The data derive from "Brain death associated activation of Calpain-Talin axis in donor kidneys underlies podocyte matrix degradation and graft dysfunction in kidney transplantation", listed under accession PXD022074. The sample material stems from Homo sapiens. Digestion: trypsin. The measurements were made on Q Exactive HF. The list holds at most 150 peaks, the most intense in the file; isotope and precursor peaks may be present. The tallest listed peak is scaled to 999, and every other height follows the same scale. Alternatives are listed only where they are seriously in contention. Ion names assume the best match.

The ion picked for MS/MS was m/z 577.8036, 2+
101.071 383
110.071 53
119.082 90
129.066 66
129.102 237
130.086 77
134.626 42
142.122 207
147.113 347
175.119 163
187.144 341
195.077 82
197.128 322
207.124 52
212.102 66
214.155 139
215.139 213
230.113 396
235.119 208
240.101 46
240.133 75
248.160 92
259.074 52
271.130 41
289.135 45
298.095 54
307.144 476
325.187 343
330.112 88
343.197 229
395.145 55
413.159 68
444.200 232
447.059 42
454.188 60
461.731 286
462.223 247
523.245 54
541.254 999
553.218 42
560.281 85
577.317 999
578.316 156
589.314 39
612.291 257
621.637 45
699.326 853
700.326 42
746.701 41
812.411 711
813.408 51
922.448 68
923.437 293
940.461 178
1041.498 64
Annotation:
147.113	y1 +K
307.144	y2 +C(cam)
444.200	y3 +H
541.254	y4 +P
612.291	y5 +A
699.326	y6 +S
812.411	y7 +L
940.461	y8 +Q
1041.498	y9 +T
215.139	b2 +IT
343.197	b3 +Q
129.102	y1-H2O
130.086	y1-NH3
523.245	y4-H2O
922.448	y8-H2O
923.437	y8-NH3
461.731	y8-H2O++
462.223	y8-NH3++
197.128	b2-H2O
325.187	b3-H2O
187.144	a2
207.124	int. PH-CO
212.102	int. TQ-H2O
230.113	int. TQ
235.119	int. PH
298.095	int. HC(cam)
101.071	imm Q
110.071	imm H
700.326	y6 isotope
813.408	y7 isotope
Likeliest peptide: ITQLSAPHC(cam)K, probability 99%
Modifications: carbamidomethylation on C9 | Chemical formula: C49H83N15O15S | Theoretical neutral mass: 1153.5914 Da | Precursor error: +1.1 ppm | Protein: 2-aminomuconic semialdehyde dehydrogenase (ALDH8A1, Q9H2A2) | Residues: 239-248 | Neutral mass: 1153.593 Da | Residues the ladder does not order: none